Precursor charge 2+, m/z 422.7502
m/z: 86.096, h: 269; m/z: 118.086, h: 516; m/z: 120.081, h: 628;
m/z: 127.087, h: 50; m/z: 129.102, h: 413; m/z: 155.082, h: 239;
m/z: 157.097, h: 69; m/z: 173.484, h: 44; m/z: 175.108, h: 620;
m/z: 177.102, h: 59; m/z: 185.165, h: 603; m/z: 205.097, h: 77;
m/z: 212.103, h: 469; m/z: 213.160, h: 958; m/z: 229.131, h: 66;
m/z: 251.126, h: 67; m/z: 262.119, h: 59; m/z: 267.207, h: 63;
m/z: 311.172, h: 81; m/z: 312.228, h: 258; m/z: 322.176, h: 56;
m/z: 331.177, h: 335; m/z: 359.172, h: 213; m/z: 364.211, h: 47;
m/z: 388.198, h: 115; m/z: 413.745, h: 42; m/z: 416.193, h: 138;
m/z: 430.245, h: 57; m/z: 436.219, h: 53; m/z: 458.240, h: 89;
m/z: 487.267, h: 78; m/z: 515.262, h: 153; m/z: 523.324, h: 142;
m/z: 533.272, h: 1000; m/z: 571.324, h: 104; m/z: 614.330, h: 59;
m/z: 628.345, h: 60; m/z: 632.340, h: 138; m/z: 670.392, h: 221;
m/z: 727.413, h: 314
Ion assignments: 118.09 y1 +V | 175.11 y2 +G | 322.18 y3 +F | 436.22 y5 +GG | 533.27 y6 +P | 632.34 y7 +V | 213.16 b2 +VL | 312.23 b3 +V | 523.32 b6 +PGG | 670.39 b7 +F | 727.41 b8 +G | 157.10 y2-H2O | 185.17 a2 | 413.75 prec-H2O²⁺ | 127.09 internal PG-CO | 155.08 internal PG | 177.10 internal GF-CO | 205.10 internal GF | 212.10 internal PGG | 262.12 internal GGF | 311.17 internal VPGG | 359.17 internal PGGF | 416.19 internal PGGFG | 86.10 immonium L/I | 120.08 immonium F
Proposed sequence: VLVPGGFGV
Match confidence: very high, 99%
Modified residues: none
Calculated monoisotopic mass: 843.4854 Da
Mass error: +0.5 ppm
Matched intensity: 81%
Bond coverage: 6 of 8
From protein: CTP synthase 1 (CTPS1, P17812)
Position in protein: 367-375
Precursor neutral mass: 843.486 Da
Stretches of unproven order: V1-L2

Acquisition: Organism(s): Homo sapiens. No protease step here; the peptides were measured undigested. Spectra were acquired by HCD fragmentation; the instrument was Orbitrap Fusion.